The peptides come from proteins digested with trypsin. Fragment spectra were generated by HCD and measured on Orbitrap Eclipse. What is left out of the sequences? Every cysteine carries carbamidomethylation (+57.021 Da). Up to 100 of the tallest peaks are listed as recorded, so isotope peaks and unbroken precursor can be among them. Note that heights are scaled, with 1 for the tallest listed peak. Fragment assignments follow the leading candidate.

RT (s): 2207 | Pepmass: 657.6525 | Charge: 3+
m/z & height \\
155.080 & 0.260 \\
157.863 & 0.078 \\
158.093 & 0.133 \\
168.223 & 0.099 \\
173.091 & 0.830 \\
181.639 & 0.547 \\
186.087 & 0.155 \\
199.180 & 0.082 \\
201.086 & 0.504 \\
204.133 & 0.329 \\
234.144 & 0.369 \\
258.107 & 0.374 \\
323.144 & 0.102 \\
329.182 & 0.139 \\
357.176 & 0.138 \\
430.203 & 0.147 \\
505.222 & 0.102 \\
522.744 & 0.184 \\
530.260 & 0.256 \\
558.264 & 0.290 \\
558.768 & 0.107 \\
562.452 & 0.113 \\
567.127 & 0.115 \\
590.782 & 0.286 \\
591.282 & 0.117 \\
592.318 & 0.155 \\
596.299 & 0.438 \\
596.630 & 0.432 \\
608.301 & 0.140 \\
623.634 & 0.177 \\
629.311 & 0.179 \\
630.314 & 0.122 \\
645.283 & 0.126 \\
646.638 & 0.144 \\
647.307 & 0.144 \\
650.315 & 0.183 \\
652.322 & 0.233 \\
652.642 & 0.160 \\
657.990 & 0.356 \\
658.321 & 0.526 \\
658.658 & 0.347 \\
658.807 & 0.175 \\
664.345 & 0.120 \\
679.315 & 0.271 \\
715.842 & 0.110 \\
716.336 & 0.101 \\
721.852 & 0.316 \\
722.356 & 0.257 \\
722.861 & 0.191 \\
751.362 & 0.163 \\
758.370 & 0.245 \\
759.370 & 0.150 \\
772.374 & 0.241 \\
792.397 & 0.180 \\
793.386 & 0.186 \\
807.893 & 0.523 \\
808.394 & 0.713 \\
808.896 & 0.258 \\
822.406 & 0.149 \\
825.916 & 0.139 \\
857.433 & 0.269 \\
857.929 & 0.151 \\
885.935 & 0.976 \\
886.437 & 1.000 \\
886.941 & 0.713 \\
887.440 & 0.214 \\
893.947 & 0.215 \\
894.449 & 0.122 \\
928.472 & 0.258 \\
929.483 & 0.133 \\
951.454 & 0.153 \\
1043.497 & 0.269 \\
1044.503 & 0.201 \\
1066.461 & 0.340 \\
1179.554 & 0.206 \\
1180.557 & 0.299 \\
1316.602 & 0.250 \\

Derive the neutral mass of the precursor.
1969.936 Da, where the mass equals 3 times (m/z − 1.00728).

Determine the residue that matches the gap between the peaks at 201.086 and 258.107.
Gap 57.021: glycine (G), residue mass 57.021.

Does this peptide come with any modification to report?
No modification to report.

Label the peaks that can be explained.
234.144: y2
650.315: y6
751.362: y7
822.406: y8
1066.461: y10
1179.554: y11
1316.602: y12
772.374: y14(2+)
807.893: y15(2+)
857.433: y16(2+)
885.935: y17(2+)
201.086: b2
258.107: b3
357.176: b4
792.397: b8
652.322: b13-H2O(2+)
173.091: a2
329.182: a4
158.093: int(AN-CO)
186.087: int(AN)
808.394: y15(2+)+i
808.896: y15(2+)+2i
857.929: y16(2+)+i
886.437: y17(2+)+i
886.941: y17(2+)+2i
887.440: y17(2+)+3i
1180.557: y11+i

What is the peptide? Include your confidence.
- AEGVANLHLDEATGEMVSK 0.99

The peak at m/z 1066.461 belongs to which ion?
The signal at m/z 1066.461 is annotated y10: the last 10 residues (DEATGEMVSK), charge 1+.

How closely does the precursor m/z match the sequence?
From the calculated m/z, 657.6544, an error of -3.0 ppm follows.